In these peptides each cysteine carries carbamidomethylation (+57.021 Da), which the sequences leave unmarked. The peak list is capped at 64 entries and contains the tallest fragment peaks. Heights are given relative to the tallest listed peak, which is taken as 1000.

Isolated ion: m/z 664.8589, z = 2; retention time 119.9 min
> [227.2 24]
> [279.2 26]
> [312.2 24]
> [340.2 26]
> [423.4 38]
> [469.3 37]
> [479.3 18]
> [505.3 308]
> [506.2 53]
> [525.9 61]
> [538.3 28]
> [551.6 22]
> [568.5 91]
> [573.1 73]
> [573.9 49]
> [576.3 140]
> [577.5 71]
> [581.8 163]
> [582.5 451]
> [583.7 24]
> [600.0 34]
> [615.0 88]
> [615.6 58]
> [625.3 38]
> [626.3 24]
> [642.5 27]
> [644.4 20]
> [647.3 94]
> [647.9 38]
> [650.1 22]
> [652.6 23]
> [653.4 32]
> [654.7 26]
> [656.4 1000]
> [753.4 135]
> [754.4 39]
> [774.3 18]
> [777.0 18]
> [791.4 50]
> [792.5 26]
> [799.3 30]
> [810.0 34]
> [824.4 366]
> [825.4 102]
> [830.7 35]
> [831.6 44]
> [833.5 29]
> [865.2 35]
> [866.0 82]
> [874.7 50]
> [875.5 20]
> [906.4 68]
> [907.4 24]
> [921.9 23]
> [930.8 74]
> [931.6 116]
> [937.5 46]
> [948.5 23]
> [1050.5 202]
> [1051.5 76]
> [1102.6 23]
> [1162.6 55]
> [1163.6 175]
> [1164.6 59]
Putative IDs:
1) ILPVDSQAPEIF, 0.99
Molecular formula: C62H97N13O19 | Monoisotopic mass: 1327.7024 Da | Share of listed intensity explained: 39% | Bonds covered: 8 of 11 | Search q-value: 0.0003 | Precursor neutral mass: 1327.703 Da | Termini: one end was not made by the enzyme | Stretches of unproven order: P3-V4, P9-E10
Peak identities: 824.4 -> b8, 505.3 -> y4, 1050.5 -> b10, 1163.6 -> b11, 576.3 -> y5, 753.4 -> b7, 825.4 -> b8 13C, 1051.5 -> b10 13C, 577.5 -> y5 13C, 906.4 -> y8, 1164.6 -> b11 13C, 506.2 -> y4 13C, 791.4 -> y7, 754.4 -> b7 13C, 423.4 -> b4, 625.3 -> b6, 538.3 -> b5, 279.2 -> y2, 792.5 -> y7 13C, 907.4 -> y8 13C, 227.2 -> b2, 1102.6 -> y10, 774.3 -> y7-NH3

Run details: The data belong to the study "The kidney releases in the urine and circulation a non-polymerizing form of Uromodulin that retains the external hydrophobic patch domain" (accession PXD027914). In terms of species, the sample is from Homo sapiens. Sample details: method: Orbitrap Fusion Lumos, chymotrypsin digest, CID. The digestion used chymotrypsin. Peptides were fragmented with CID. Fragment tolerance: 0.5 m/z.